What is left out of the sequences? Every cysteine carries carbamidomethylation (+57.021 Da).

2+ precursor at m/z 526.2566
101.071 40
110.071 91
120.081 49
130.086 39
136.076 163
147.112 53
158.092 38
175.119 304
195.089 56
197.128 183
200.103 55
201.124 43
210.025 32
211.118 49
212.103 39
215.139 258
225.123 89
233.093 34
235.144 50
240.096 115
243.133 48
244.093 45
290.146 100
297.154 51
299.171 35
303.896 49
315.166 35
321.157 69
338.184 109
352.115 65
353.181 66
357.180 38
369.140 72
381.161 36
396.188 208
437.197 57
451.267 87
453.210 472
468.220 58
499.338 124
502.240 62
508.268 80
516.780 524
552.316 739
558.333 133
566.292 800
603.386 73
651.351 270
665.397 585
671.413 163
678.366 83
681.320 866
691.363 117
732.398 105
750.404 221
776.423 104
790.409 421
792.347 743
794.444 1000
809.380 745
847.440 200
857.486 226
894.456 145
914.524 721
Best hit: ELQDLYDR - high, 99%
PTMs: none; Precursor mass error: +0.4 ppm; Matched intensity: 39%; Cleavages seen: 6 of 7; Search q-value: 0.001; Measured neutral mass: 1050.499 Da
Matched peaks:
101.071 40 = Imm-Q
110.071 91 = ?
120.081 49 = ?
130.086 39 = ?
136.076 163 = Imm-Y
147.112 53 = ?
158.092 38 = y1-NH3
175.119 304 = y1
195.089 56 = ?
197.128 183 = ?
200.103 55 = ?
201.124 43 = ?
210.025 32 = ?
211.118 49 = ?
212.103 39 = ?
215.139 258 = a2
225.123 89 = b2-H2O
233.093 34 = ?
235.144 50 = ?
240.096 115 = ?
243.133 48 = b2
244.093 45 = ?
290.146 100 = y2
297.154 51 = ?
299.171 35 = ?
303.896 49 = ?
315.166 35 = ?
321.157 69 = ?
338.184 109 = ?
352.115 65 = ?
353.181 66 = b3-H2O
357.180 38 = internal-LQD
369.140 72 = ?
381.161 36 = ?
396.188 208 = y6-H2O 2+
437.197 57 = ?
451.267 87 = ?
453.210 472 = y3
468.220 58 = ?
499.338 124 = ?
502.240 62 = ?
508.268 80 = ?
516.780 524 = ?
552.316 739 = ?
558.333 133 = ?
566.292 800 = y4
603.386 73 = ?
651.351 270 = ?
665.397 585 = ?
671.413 163 = ?
678.366 83 = ?
681.320 866 = y5
691.363 117 = ?
732.398 105 = ?
750.404 221 = ?
776.423 104 = ?
790.409 421 = ?
792.347 743 = y6-NH3
794.444 1000 = ?
809.380 745 = y6
847.440 200 = ?
857.486 226 = ?
894.456 145 = ?
914.524 721 = ?

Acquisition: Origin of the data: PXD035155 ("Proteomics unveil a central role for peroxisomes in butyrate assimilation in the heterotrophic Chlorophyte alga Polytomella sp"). Sampled organism(s): Polytomella sp. SAG 198.80. Sample details: strain: SAG 198.80; material: cells; medium: HAP medium with acetate (1 gC/L); time: exponential growth phase. The proteins underwent trypsin digestion. Note that the instrument was Q Exactive HF.